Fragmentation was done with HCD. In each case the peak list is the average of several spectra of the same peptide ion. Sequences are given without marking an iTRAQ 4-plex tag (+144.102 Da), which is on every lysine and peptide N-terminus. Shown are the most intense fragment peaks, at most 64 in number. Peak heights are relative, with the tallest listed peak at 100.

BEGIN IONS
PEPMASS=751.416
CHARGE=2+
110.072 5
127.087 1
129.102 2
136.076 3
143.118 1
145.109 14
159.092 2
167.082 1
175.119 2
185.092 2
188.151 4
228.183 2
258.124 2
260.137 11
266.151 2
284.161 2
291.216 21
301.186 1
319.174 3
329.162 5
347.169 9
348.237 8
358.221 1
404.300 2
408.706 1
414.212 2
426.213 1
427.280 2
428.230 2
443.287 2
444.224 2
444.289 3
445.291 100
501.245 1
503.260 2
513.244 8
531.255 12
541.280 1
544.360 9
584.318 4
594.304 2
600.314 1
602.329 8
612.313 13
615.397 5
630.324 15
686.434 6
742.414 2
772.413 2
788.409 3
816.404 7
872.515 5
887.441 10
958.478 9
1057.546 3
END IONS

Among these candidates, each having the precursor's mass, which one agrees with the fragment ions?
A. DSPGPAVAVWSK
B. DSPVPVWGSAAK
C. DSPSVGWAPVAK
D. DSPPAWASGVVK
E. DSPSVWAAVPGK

(E)

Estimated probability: 99%
Explained peaks: whole tag (145.109), imm W (159.092), internal SP-H2O (167.082), internal SP (185.092), internal WA (258.124), b1+ (260.137), internal PSV-H2O (266.151), internal PSV (284.161), y1+ (291.216), a2+ (319.174), b2-H2O+ (329.162), b2+ (347.169), y2+ (348.237), b3-H2O+ (426.213), y3-H2O+ (427.280), internal VWAA (428.230), b3+ (444.224), y3+ (445.291), a4+ (503.260), b4-H2O+ (513.244), b4+ (531.255), internal PSVWA (541.280), y4+ (544.360), a5+ (602.329), b5-H2O+ (612.313), y5+ (615.397), b5+ (630.324), y6+ (686.434), precursor-H2O++ (742.414), a6+ (788.409), b6+ (816.404), y7+ (872.515), b7+ (887.441), b8+ (958.478), b9+ (1057.546)